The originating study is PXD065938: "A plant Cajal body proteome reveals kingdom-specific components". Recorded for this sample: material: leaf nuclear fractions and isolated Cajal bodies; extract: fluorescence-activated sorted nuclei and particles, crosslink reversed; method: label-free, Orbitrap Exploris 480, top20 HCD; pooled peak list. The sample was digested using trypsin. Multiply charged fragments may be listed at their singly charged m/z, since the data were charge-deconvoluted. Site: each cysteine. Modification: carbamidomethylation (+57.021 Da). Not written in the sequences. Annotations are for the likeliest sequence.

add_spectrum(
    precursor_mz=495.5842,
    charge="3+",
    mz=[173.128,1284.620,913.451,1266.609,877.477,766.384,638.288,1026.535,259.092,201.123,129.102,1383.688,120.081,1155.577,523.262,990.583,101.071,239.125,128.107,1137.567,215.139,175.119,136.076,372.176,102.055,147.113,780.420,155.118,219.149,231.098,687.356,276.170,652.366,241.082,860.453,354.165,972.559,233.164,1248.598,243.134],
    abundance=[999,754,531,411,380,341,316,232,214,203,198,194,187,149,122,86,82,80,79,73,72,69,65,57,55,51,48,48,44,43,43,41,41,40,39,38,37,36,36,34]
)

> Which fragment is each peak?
[(175.12, "y1 +R"), (523.26, "y4 +YNA"), (638.29, "y5 +D"), (766.38, "y6 +K"), (913.45, "y7 +F"), (1026.54, "y8 +I"), (1155.58, "y9 +E"), (1284.62, "y10 +E"), (1383.69, "y11 +V"), (201.12, "b2 +TV"), (1137.57, "y9-H2O"), (1266.61, "y10-H2O"), (173.13, "a2"), (215.14, "EI-CO internal"), (231.10, "EE-CO internal"), (241.08, "EE-H2O internal"), (243.13, "EI internal"), (259.09, "EE internal"), (276.17, "FK internal"), (354.17, "EEI-H2O internal"), (372.18, "EEI internal"), (102.06, "imm. E"), (120.08, "imm. F"), (136.08, "imm. Y")]

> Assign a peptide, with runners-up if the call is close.
TVEEIFKDYNAR [99%]

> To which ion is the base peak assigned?
Peak m/z 173.128 -> a2: the first 2 residues (TV), charge 1+, minus CO.

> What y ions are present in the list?
y1, y4, y5, y6, y7, y8, y9, y10 and y11.

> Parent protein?
PHD finger protein ALFIN-LIKE (LOC104245277, A0A1U7YK16, Nicotiana sylvestris), residues 10 to 21; it is shared, with other genes numbering 3.

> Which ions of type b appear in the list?
b2.